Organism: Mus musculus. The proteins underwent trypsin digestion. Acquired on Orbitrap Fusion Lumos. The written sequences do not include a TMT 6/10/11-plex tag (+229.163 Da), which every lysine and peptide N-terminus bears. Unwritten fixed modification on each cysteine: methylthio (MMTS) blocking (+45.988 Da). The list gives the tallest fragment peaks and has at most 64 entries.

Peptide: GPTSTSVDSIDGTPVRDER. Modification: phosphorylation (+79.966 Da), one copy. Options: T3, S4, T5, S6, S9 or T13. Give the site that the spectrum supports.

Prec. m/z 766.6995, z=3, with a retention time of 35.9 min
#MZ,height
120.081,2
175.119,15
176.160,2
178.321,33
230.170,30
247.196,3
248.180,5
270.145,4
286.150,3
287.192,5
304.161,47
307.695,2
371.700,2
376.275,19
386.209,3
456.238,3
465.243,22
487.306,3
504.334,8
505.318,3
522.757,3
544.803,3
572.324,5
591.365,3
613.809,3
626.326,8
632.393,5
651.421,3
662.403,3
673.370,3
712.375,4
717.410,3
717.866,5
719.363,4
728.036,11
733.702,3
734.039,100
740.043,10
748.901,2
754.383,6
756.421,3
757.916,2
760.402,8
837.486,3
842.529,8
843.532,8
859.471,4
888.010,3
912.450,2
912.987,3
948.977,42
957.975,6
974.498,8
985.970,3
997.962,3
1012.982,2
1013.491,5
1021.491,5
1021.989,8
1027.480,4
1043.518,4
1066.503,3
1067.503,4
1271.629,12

Putting the modification on S9 matches b6 at 760.402, b7 at 859.471 and b8 at 974.498; putting it on S6 does not. The fragment evidence, b6 at 760.402, b7 at 859.471 and b8 at 974.498, agrees with S9 but not with T5. There is a fit between y8²⁺ at 465.243 and y9²⁺ at 522.757 and S9, and none between y8²⁺ at 465.243 and y9²⁺ at 522.757 and T13. Assigned site S9: GPTSTSVDS(ph)IDGTPVRDER.

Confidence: 99%
Labelled peaks: 734.039 [prec-H3PO4³⁺], 304.161 [y2], 948.977 [b17-H3PO4²⁺], 230.170 [tag ion], 465.243 [y8²⁺], 175.119 [y1], 1271.629 [b11-H3PO4], 760.402 [b6], 974.498 [b8], 754.383 [y6-NH3], 287.192 [b1], 1013.491 [b18-H3PO4²⁺], 572.324 [b4], 1027.480 [y9-NH3], 1043.518 [b9-H3PO4], 859.471 [b7], 613.809 [y11-H3PO4²⁺], 522.757 [y9²⁺], 673.370 [b5], 386.209 [y6²⁺], 997.962 [b17²⁺], 456.238 [y8-H2O²⁺], 286.150 [y2-H2O], 912.450 [y8-NH3]